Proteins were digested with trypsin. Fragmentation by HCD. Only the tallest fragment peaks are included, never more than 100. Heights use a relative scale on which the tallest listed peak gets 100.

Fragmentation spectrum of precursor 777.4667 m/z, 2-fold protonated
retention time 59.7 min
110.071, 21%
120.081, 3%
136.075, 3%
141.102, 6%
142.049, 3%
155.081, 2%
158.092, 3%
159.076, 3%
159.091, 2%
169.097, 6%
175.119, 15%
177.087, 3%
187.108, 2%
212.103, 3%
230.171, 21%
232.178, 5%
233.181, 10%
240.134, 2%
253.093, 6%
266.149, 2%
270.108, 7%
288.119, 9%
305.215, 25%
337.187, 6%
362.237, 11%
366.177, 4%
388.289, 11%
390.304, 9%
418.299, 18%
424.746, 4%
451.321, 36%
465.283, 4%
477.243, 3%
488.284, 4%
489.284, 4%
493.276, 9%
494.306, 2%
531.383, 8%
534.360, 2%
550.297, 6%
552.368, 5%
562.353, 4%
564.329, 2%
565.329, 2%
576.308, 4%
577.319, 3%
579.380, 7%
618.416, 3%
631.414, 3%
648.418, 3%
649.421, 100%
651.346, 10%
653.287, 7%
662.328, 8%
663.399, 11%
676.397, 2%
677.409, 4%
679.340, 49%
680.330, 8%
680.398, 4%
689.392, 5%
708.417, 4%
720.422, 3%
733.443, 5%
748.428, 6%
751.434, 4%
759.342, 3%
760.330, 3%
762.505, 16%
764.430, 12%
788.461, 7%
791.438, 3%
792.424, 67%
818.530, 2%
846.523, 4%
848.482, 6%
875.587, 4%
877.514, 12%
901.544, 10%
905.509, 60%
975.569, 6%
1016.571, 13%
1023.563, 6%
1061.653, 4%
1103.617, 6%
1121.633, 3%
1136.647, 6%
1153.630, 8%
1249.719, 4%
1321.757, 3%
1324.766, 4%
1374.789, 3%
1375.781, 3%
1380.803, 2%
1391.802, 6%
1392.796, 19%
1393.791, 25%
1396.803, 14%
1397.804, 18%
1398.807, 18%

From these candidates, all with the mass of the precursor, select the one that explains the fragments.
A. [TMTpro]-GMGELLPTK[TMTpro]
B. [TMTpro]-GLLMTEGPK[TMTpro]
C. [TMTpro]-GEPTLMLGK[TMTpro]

A

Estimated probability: 0.99
Assigned peaks:
cleaved tag	305.215
b1	362.237
y1	451.321
a2	465.283
b2	493.276
y6-17^2	494.306
y2-18	534.360
b3	550.297
y2	552.368
y3-18	631.414
y3	649.421
a4	651.346
b4	679.340
y4	762.505
a5	764.430
b5	792.424
y5	875.587
a6	877.514
b6	905.509
y7	1061.653
b8	1103.617